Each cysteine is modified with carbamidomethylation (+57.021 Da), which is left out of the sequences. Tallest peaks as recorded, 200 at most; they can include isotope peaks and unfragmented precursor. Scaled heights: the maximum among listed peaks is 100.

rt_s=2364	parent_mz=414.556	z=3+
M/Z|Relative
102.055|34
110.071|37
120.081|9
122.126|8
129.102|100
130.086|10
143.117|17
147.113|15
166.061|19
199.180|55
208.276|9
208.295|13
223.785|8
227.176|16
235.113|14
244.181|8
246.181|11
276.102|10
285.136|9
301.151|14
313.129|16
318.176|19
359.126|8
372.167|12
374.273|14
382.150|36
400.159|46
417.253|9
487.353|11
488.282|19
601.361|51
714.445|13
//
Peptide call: [Formyl]-HFSPEELKVK
Confidence in the match: probable
Chemical formula: C57H88N14O17
Explained intensity: 58%
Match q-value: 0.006
Precursor neutral mass: 1240.646 Da
Order taken from the database: P4-E6
Peak annotations:
102.055 imm. E
110.071 imm. H
120.081 imm. F
129.102 y1-H2O
130.086 y1-NH3
147.113 y1
166.061 b1
244.181 y4^2+
246.181 y2
285.136 a2
313.129 b2
372.167 a3
374.273 y3
382.150 b3-H2O
400.159 b3
487.353 y4

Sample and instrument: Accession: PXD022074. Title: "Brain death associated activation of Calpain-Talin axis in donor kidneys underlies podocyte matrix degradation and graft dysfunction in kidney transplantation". Organism: Homo sapiens. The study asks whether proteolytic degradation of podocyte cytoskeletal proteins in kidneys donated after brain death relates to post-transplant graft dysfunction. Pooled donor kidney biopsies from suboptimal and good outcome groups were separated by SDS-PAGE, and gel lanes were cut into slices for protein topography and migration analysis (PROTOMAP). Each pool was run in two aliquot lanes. Conditions of this sample: run type: fraction series; material: kidney cortex biopsy, pooled; fraction: gel slice 19. The protein sample was treated with trypsin for digestion. The instrument used was Q Exactive HF.